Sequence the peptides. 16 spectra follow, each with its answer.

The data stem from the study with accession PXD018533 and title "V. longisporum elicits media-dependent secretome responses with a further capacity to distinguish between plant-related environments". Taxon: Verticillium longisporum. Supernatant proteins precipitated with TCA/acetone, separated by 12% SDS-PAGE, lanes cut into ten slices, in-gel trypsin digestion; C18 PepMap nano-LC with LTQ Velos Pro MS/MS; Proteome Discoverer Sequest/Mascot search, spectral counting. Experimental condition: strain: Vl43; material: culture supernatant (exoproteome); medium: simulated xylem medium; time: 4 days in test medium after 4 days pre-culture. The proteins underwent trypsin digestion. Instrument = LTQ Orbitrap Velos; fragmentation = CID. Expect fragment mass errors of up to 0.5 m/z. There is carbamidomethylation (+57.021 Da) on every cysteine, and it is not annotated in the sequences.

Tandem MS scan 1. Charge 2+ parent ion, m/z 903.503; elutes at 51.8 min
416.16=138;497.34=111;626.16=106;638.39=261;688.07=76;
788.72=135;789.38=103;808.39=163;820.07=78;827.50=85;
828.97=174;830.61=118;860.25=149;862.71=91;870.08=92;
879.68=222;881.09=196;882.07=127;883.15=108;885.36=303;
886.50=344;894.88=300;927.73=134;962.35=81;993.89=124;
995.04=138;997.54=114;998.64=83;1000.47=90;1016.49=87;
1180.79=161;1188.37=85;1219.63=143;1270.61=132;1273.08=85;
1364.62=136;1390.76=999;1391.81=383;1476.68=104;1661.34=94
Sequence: TTNVPLTSIAGLTINYK
P(correct): 0.90
Other candidates: none close
Modified residues: none
Backbone bonds with an ion: 5 of 16
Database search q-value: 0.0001
Precursor neutral mass: 1804.991 Da
Annotated peaks: b4 (416.16), b6 (626.16), y5 (638.39), y7 (808.39), y8 (879.68), b9 (927.73), y11 (1180.79), y13 (1390.76), y13 M+1 (1391.81)

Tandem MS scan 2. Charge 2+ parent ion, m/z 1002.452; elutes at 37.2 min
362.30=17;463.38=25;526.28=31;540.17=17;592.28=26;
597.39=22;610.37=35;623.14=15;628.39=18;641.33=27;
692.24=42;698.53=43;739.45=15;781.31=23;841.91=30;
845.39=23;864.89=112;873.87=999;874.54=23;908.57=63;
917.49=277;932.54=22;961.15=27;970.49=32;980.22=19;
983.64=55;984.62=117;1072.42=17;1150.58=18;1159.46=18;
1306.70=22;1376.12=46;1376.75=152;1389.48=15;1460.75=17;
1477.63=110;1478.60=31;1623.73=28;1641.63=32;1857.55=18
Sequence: GLSPGDTPEM[Oxidation]ASFTAYTDK
P(correct): 0.99
Other candidates: none close
Modified residues: oxidation on M10
Backbone bonds with an ion: 10 of 18
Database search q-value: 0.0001
Precursor neutral mass: 2002.889 Da
Annotated peaks: y4 (526.28), y5 (597.39), b7-H2O (610.37), y6 (698.53), y7 (845.39), y16-H2O^2+ (864.89), y16^2+ (873.87), y17-H2O^2+ (908.57), y17^2+ (917.49), y8 (932.54), b10-H2O (983.64), b11 (1072.42), b12 (1159.46), b13 (1306.70), y12 (1376.75), y13 (1477.63), b16-H2O (1623.73), b16 (1641.63)

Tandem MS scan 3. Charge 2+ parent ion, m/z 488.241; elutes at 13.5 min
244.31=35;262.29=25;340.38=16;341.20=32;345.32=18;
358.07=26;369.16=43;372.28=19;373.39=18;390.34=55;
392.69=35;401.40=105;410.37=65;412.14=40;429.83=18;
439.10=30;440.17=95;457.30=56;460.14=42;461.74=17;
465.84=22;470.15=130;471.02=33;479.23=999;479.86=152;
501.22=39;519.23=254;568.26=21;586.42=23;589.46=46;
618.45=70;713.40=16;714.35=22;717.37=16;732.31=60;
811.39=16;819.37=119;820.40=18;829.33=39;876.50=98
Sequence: VGSNVEQDK
P(correct): 0.99
Other candidates: none close
Modified residues: none
Backbone bonds with an ion: 8 of 8
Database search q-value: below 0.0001
Precursor neutral mass: 974.467 Da
Annotated peaks: y2 (262.29), b4-NH3 (341.20), b4 (358.07), y3 (390.34), y7-H2O^2+ (401.40), y7^2+ (410.37), b5-NH3 (440.17), b5 (457.30), parent-H2O^2+ (479.23), y4-H2O (501.22), y4 (519.23), b6-H2O (568.26), b6 (586.42), y5 (618.45), y6 (732.31), b8-H2O (811.39), y7 (819.37), y7 M+1 (820.40), b8 (829.33), y8 (876.50)

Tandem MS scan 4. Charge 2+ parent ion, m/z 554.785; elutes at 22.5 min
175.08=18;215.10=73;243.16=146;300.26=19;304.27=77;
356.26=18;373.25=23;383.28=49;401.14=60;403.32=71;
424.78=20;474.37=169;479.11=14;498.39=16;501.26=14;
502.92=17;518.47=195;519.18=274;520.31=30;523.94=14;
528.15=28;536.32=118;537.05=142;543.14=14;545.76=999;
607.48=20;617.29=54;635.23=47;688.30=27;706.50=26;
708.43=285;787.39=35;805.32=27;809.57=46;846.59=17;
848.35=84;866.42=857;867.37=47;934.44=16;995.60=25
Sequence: LEGTYAAVER
P(correct): 0.99
Other candidates: none close
Modified residues: none
Backbone bonds with an ion: 7 of 9
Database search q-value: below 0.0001
Precursor neutral mass: 1107.555 Da
Annotated peaks: a2 (215.10), b2 (243.16), y2 (304.27), a4 (373.25), b4-H2O (383.28), b4 (401.14), y3 (403.32), y4 (474.37), a5 (536.32), parent-H2O^2+ (545.76), b6-H2O (617.29), b6 (635.23), b7-H2O (688.30), b7 (706.50), y6 (708.43), b8-H2O (787.39), b8 (805.32), y7 (809.57), y8-H2O (848.35), y8 (866.42), y8 M+1 (867.37), y9 (995.60)

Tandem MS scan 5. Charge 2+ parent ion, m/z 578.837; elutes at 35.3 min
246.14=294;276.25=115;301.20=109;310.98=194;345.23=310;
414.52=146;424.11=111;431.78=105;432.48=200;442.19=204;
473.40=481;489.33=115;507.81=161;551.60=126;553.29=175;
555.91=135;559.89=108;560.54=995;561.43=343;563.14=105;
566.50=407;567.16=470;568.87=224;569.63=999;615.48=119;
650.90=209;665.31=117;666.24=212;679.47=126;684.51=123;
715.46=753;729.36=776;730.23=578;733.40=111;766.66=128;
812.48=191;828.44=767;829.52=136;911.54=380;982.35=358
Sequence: AASVIELQVAR
P(correct): 0.99
Other candidates: none close
Modified residues: none
Backbone bonds with an ion: 6 of 10
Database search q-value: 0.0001
Precursor neutral mass: 1155.659 Da
Annotated peaks: y2 (246.14), a4 (301.20), y3 (345.23), b5 (442.19), y4 (473.40), y9^2+ (507.81), b6-H2O (553.29), parent-H2O^2+ (569.63), b7 (684.51), y6 (715.46), b8 (812.48), y7 (828.44), y7 M+1 (829.52), b9 (911.54)

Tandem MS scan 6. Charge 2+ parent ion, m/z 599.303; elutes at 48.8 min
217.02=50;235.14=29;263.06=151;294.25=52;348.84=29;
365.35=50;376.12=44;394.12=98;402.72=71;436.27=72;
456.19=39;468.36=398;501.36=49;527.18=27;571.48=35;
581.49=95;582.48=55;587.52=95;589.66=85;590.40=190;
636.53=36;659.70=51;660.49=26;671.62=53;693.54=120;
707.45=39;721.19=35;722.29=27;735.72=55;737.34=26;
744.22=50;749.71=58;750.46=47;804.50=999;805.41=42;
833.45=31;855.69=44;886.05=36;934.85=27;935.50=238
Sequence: FDMPASIAAFK
P(correct): 0.99
Other candidates: none close
Modified residues: none
Backbone bonds with an ion: 7 of 10
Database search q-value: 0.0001
Precursor neutral mass: 1196.591 Da
Annotated peaks: a2 (235.14), b2 (263.06), y2 (294.25), y3 (365.35), b3-H2O (376.12), b3 (394.12), y8^2+ (402.72), y4 (436.27), y9^2+ (468.36), parent-H2O^2+ (590.40), y6 (636.53), y7 (707.45), y8 (804.50), b8 (833.45), y9 (935.50)

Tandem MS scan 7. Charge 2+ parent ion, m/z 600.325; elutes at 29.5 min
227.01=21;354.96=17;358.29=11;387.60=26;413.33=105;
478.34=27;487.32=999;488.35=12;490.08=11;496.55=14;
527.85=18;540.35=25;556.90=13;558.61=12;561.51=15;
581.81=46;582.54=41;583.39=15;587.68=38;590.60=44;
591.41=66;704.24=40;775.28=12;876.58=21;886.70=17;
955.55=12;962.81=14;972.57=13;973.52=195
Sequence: ILPTAQENWK
P(correct): 0.90
Other candidates: none close
Modified residues: none
Backbone bonds with an ion: 3 of 9
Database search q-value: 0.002
Species: Verticillium longisporum
Precursor neutral mass: 1198.635 Da
Annotated peaks: b2 (227.01), y8^2+ (487.32), parent-H2O^2+ (591.41), y5 (704.24), y7 (876.58), y8 (973.52)

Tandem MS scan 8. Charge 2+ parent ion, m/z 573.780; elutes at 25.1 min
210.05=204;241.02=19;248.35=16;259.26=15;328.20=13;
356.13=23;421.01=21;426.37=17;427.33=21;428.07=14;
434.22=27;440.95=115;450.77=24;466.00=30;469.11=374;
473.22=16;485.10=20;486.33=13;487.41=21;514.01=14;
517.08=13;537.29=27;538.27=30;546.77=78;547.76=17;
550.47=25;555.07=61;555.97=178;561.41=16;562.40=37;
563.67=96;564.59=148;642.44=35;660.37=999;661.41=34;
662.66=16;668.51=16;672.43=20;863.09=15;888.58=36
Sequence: EEDLPESVTK
P(correct): 0.99
Other candidates: none close
Modified residues: none
Backbone bonds with an ion: 4 of 9
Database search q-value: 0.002
Precursor neutral mass: 1145.545 Da
Annotated peaks: b3-H2O (356.13), y4 (434.22), b4-H2O (469.11), b4 (487.41), y5 (563.67), parent-H2O^2+ (564.59), y6-H2O (642.44), y6 (660.37), y6 M+1 (661.41), y8 (888.58)

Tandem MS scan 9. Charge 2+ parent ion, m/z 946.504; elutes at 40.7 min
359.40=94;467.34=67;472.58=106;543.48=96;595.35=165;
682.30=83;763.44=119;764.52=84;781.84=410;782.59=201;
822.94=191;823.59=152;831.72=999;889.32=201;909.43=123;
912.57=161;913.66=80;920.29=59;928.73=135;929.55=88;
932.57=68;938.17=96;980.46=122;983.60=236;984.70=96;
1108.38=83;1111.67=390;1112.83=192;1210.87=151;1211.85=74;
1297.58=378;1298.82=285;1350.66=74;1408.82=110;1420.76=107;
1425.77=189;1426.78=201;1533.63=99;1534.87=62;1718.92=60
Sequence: DDVHQSVQAQQLALALR
P(correct): 0.99
Other candidates: none close
Modified residues: none
Backbone bonds with an ion: 13 of 16
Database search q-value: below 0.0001
Precursor neutral mass: 1890.993 Da
Annotated peaks: y3 (359.40), b4 (467.34), y4 (472.58), y5 (543.48), b5 (595.35), b6 (682.30), b7-H2O (763.44), y14^2+ (781.84), y15^2+ (831.72), y16^2+ (889.32), b8 (909.43), y8 (912.57), y8 M+1 (913.66), b9 (980.46), y9 (983.60), y9 M+1 (984.70), b10 (1108.38), y10 (1111.67), y10 M+1 (1112.83), y11 (1210.87), y11 M+1 (1211.85), y12 (1297.58), y13-NH3 (1408.82), b13 (1420.76), y13 (1425.77), y13 M+1 (1426.78), b14 (1533.63)

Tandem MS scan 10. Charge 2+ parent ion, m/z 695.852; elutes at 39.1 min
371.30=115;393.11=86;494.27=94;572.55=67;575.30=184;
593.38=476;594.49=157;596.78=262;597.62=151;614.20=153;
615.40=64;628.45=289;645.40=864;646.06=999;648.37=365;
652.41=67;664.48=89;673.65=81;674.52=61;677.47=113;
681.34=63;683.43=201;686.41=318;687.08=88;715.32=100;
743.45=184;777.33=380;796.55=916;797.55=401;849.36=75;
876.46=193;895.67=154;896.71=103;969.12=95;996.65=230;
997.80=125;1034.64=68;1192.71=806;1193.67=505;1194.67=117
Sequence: DAGLSAVEGPTAFR
P(correct): 0.90
Other candidates: none close
Modified residues: none
Backbone bonds with an ion: 6 of 13
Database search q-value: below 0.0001
Precursor neutral mass: 1389.689 Da
Annotated peaks: y3 (393.11), y4 (494.27), b7 (614.20), y6 (648.37), parent-H2O^2+ (686.41), a8 (715.32), b8 (743.45), y7 (777.33), y8 (876.46), y10 (1034.64)

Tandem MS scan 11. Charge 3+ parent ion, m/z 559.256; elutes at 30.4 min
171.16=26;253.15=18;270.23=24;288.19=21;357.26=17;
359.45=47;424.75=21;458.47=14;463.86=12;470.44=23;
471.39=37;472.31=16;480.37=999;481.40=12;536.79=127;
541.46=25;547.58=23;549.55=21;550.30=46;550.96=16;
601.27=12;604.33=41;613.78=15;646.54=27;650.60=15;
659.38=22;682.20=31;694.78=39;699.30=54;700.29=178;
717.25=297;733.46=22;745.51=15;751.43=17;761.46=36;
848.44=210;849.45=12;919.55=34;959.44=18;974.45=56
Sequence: GESESNIPEDCVAIR
P(correct): 0.99
Other candidates: none close
Modified residues: only the fixed ones
Backbone bonds with an ion: 5 of 14
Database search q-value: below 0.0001
Precursor neutral mass: 1674.746 Da
Annotated peaks: y2-H2O (270.23), y2 (288.19), y8-H2O^2+ (471.39), y8^2+ (480.37), y9^2+ (536.79), b6 (604.33), b12^2+ (659.38), b13^2+ (694.78), b7-H2O (699.30), b7-NH3 (700.29), b7 (717.25), y6 (733.46)

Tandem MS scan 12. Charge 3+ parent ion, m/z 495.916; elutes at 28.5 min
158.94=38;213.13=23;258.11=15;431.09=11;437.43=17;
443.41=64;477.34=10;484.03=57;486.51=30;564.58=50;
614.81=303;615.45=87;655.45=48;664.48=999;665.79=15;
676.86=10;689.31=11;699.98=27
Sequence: SAVTTEQWDAIHK
P(correct): 0.90
Other candidates: none close
Modified residues: none
Backbone bonds with an ion: 4 of 12
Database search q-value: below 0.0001
Precursor neutral mass: 1484.726 Da
Annotated peaks: b3 (258.11), y9^2+ (564.58), y10^2+ (614.81), y11-H2O^2+ (655.45), y11^2+ (664.48), y12^2+ (699.98)

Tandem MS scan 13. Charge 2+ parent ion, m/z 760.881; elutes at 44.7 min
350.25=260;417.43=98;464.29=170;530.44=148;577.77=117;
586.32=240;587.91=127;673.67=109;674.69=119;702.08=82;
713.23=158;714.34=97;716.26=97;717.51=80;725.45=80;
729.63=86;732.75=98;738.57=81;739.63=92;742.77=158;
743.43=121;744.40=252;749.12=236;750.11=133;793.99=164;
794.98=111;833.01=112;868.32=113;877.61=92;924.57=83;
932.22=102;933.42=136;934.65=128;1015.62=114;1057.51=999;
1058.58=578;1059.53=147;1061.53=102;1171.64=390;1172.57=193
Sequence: YWNPEVCQLIAK
P(correct): 0.90
Other candidates: none close
Modified residues: only the fixed ones
Backbone bonds with an ion: 2 of 11
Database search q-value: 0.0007
Precursor neutral mass: 1519.747 Da
Annotated peaks: b2 (350.25), b3 (464.29), y10^2+ (586.32), y9 (1057.51), y9 M+1 (1058.58), y10 (1171.64)

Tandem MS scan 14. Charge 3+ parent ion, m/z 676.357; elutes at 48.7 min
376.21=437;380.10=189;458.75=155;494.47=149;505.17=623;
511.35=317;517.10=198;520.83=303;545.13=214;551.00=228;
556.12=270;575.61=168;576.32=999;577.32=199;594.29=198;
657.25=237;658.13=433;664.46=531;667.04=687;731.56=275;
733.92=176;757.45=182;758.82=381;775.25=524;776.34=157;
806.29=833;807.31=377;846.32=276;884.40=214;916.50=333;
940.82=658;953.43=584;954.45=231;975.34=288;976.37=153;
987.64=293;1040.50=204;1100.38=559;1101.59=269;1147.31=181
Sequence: VGSPAVTNSNIAGQGLDWLK
P(correct): 0.90
Other candidates: none close
Modified residues: none
Backbone bonds with an ion: 8 of 19
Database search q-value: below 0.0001
Precursor neutral mass: 2026.049 Da
Annotated peaks: y8^2+ (458.75), y9^2+ (494.47), b6 (511.35), b11^2+ (520.83), y10^2+ (551.00), b7-H2O (594.29), y6 (731.56), b16^2+ (733.92), y14^2+ (758.82), b18^2+ (884.40), y8 (916.50), b19^2+ (940.82), y9 (987.64), b11 (1040.50)

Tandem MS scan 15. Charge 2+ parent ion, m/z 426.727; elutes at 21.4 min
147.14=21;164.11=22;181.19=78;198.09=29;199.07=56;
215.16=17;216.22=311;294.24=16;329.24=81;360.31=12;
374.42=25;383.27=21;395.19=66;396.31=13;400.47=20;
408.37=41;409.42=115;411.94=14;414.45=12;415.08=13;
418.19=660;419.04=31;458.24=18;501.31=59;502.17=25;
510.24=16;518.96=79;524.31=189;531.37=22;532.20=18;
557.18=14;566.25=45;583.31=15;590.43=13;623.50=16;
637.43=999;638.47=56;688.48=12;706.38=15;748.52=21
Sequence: SQLETFK
P(correct): 0.99
Other candidates: none close
Modified residues: none
Backbone bonds with an ion: 6 of 6
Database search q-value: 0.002
Precursor neutral mass: 851.439 Da
Annotated peaks: y1 (147.14), b2-H2O (198.09), b2-NH3 (199.07), b2 (216.22), y2 (294.24), b3 (329.24), y6^2+ (383.27), y3 (395.19), y3 M+1 (396.31), parent-H2O^2+ (418.19), b4 (458.24), y4 (524.31), a5 (531.37), y5 (637.43), y5 M+1 (638.47), b6 (706.38), y6-NH3 (748.52)

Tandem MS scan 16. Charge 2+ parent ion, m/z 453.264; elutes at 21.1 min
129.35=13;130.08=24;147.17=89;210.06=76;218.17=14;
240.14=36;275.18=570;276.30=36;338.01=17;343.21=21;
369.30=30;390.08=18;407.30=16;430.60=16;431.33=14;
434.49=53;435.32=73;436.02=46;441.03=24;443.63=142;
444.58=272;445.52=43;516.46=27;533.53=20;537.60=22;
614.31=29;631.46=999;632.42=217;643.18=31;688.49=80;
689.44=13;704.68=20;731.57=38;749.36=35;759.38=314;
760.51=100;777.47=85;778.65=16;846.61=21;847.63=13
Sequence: RIVFDGAK
P(correct): 0.99
Other candidates: none close
Modified residues: none
Backbone bonds with an ion: 6 of 7
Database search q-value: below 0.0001
Precursor neutral mass: 904.513 Da
Annotated peaks: y1-NH3 (130.08), y1 (147.17), y2 (218.17), y3 (275.18), b3 (369.30), parent-H2O^2+ (444.58), b4 (516.46), b5-NH3 (614.31), b5 (631.46), b5 M+1 (632.42), b6 (688.49), b6 M+1 (689.44), y7 (749.36), b7 (759.38), b7 M+1 (760.51)